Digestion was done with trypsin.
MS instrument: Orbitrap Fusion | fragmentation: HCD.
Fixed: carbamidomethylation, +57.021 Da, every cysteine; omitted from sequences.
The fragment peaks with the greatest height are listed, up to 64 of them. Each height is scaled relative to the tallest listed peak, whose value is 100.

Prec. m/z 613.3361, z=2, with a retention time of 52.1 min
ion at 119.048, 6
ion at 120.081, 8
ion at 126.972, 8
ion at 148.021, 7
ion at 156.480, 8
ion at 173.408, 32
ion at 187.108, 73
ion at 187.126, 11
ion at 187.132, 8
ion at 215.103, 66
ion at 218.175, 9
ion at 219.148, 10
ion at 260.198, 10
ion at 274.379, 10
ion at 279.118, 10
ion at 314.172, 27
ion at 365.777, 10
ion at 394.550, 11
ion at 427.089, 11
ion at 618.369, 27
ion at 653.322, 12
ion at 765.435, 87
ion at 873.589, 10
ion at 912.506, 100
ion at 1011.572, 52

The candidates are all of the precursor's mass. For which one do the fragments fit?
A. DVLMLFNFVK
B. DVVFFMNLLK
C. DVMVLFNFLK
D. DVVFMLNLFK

DVVFFMNLLK, candidate B. The b and y ion matches total 2 for A, 7 for B, 3 for C and 5 for D.

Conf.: 0.99
Annotation: y7 912.51, y6 765.44, a2 187.11, b2 215.10, y8 1011.57, y5 618.37, b3 314.17, y2 260.20, int. FM 279.12, imm F 120.08